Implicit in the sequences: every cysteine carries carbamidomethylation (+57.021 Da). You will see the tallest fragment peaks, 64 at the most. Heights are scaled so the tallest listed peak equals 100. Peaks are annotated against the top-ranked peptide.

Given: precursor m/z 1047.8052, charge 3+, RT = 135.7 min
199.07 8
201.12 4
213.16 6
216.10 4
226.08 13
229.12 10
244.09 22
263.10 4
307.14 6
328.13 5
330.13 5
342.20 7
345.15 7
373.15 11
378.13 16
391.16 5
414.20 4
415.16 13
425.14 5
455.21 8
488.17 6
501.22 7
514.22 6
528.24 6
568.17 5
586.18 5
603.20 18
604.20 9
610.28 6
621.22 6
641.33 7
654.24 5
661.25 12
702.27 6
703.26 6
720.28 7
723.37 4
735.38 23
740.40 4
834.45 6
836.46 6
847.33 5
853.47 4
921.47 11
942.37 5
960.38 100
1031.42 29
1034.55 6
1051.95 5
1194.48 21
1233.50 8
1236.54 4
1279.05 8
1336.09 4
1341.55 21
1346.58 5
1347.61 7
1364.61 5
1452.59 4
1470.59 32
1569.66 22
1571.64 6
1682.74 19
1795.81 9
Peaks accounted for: 307.14 y2 +CK; 501.22 y4 +GH; 661.25 y5 +C; 847.33 y6 +W; 960.38 y7 +P(ox); 1031.42 y8 +A; 1194.48 y9 +Y; 1341.55 y10 +F; 1470.59 y11 +E; 1569.66 y12 +V; 1682.74 y13 +L; 244.09 b2 +EN; 391.16 b3 +F; 621.22 b5 +DD; 720.28 b6 +V; 1233.50 b11; 1346.58 b12 +I; 1452.59 y11-H2O; 226.08 b2-H2O; 373.15 b3-H2O; 488.17 b4-H2O; 603.20 b5-H2O; 702.27 b6-H2O; 703.26 b6-NH3; 216.10 a2; 201.12 internal DI-CO; 213.16 internal LV; 229.12 internal DI; 263.10 internal FD; 330.13 internal DDV; 342.20 internal DII; 378.13 internal FDD; 414.20 internal NADI; 415.16 internal NNAD; 654.24 internal P(ox)WCGH
Call: ENFDDVVNNADIILVEFYAP(ox)WCGHCK
Certainty: 0.70
Competing matches: ENFDDVVNNADIILVEFYAPW(ox)CGHCK, probability 0.20
Organism: Rattus norvegicus

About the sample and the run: The sample was sourced from Rattus norvegicus. Digestion: trypsin. These are HCD spectra acquired on Q Exactive.